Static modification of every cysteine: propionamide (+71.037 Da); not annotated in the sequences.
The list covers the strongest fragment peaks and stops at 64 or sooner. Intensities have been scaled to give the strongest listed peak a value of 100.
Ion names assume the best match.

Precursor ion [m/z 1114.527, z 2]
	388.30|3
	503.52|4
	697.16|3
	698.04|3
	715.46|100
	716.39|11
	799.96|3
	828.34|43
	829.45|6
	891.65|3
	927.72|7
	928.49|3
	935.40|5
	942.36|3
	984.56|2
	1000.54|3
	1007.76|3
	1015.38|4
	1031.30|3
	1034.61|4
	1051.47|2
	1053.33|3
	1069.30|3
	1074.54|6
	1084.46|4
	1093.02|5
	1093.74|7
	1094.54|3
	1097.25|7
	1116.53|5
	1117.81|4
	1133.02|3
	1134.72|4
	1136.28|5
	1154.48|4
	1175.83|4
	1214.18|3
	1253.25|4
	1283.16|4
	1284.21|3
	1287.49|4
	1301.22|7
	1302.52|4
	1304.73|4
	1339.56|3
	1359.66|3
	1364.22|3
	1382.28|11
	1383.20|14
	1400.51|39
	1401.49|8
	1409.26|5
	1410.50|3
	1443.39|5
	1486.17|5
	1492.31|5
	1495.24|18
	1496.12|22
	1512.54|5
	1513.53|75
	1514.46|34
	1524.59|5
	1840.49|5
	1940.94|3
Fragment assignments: 388.30 y_4; 697.16 y_7-18; 715.46 y_7; 716.39 y_7 M+1; 828.34 y_8; 829.45 y_8 M+1; 984.56 y_18^2; 1053.33 b_9; 1074.54 y_10; 1136.28 b_10-18; 1154.48 b_10; 1287.49 y_12-17; 1304.73 y_12; 1382.28 b_12-18; 1400.51 b_12; 1401.49 b_12 M+1; 1513.53 b_13; 1514.46 b_13 M+1; 1524.59 y_14
Call: FLADQEGYETFVIPDDVGGR (99%)
Modified residues: none
Formula: C100H146N24O34
Intensity explained: 62%
Backbone bonds with an ion: 8 of 19
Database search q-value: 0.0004
Protein: Glucose-6-phosphate isomerase (pgi, A0A4V1GLI7)
Protein positions: 183-202
Species: Eubacterium maltosivorans
Measured neutral mass: 2227.039 Da
Residues whose order the peaks leave open: F1-L2, A3-E6, G7-Y8, F11-V12, P14-D16, V17-R20

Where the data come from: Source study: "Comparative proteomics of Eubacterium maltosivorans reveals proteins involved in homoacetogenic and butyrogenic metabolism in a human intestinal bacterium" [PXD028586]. Derived from Eubacterium maltosivorans. Digested with trypsin. MS2 spectra: CID, acquired on LTQ Orbitrap. The fragment scans are low resolution (about ±0.5 m/z).